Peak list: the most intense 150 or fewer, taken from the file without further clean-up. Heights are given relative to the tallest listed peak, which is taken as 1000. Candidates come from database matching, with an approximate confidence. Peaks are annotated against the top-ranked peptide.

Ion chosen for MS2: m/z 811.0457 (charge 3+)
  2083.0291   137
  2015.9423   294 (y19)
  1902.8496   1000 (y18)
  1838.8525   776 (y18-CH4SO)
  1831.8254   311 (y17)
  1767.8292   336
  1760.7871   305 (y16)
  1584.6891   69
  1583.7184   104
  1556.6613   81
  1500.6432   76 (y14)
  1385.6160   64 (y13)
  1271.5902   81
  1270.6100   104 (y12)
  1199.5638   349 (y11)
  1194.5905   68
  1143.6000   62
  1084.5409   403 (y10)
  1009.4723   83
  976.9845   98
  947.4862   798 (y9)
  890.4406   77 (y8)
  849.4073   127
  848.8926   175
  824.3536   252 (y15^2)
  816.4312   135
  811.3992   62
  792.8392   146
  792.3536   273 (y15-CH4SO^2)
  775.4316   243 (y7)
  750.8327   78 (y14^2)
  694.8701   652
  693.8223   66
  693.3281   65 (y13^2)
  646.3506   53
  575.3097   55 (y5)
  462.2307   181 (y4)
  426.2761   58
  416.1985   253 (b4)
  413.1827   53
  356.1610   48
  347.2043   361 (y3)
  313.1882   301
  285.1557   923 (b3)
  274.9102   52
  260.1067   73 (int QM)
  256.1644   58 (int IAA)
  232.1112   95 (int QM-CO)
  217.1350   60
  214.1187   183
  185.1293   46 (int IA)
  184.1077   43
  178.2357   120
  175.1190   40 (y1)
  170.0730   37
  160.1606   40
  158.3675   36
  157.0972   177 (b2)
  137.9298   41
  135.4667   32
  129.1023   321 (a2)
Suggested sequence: GVQMIAALM(ox)DDADHGDSLLDATR
Est. probability: 99%
PTMs: oxidation on M9
Precursor error: -0.1 ppm
Explained intensity: 69%
Organism: Trichoplusia ni
Observed mass: 2430.115 Da

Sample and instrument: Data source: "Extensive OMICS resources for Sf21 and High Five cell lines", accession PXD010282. The study's record names Spodoptera frugiperda and Trichoplusia ni. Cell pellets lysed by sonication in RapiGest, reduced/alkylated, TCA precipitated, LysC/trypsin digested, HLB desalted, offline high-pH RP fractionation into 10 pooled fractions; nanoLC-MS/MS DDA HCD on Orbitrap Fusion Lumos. Sample conditions: strain: High Five; material: cells; extract: tryptic peptides, high pH reversed-phase prefractionated; method: MaxQuant Andromeda peak list, HCD FTMS. Proteins were digested with trypsin. These are deconvoluted peaks, so an ion of higher charge, the precursor included, can appear at its 1+ m/z.